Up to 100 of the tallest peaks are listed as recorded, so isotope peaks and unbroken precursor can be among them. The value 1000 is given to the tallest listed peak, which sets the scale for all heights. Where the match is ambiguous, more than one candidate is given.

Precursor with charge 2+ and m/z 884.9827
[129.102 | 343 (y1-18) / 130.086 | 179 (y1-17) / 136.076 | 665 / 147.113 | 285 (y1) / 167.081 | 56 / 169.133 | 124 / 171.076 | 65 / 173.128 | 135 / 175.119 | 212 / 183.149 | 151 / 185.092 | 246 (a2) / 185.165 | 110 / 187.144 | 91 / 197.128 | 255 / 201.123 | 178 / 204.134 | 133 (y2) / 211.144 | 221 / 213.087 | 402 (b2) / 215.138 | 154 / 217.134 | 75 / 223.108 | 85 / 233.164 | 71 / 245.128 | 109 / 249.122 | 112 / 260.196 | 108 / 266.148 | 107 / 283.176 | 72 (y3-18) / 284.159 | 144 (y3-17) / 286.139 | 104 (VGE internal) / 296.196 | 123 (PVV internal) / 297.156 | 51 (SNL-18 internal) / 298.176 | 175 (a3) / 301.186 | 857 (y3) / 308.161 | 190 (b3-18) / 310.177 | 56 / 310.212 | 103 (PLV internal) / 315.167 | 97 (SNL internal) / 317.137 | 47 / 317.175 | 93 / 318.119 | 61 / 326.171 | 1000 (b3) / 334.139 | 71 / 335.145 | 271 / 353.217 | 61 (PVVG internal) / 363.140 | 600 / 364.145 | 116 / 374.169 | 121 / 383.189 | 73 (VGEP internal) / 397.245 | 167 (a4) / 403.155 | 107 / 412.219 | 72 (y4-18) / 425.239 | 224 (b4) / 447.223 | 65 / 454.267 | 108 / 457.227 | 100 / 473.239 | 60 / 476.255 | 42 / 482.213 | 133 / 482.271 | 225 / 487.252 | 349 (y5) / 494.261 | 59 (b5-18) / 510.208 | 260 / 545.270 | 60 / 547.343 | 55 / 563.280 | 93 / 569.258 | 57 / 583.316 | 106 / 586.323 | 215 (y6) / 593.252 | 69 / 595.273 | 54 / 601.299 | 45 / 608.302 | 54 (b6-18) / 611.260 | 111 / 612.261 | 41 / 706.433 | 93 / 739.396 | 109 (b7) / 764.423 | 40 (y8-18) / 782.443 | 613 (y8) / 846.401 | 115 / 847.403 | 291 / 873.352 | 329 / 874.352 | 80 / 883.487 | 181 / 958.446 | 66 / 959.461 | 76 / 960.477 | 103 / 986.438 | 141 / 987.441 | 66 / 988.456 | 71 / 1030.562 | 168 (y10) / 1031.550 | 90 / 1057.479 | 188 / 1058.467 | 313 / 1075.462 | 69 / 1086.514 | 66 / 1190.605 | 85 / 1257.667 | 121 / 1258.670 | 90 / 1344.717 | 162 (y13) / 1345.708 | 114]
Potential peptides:
  DPLVSNLFTPVVGEPGK (prob. 90%)
Formula: C81H129N19O25
Monoisotopic mass: 1767.9407 Da
Explained intensity: 43%
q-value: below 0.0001
Order not shown by the fragments: D1-P2, S5-L7, F8-T9, P10-V11, G13-E14

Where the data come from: In terms of species, the sample is from Schistosoma mansoni. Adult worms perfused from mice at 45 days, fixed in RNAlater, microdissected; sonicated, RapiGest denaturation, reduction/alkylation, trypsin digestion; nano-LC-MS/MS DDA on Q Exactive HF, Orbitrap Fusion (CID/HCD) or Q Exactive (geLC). The proteins underwent trypsin digestion.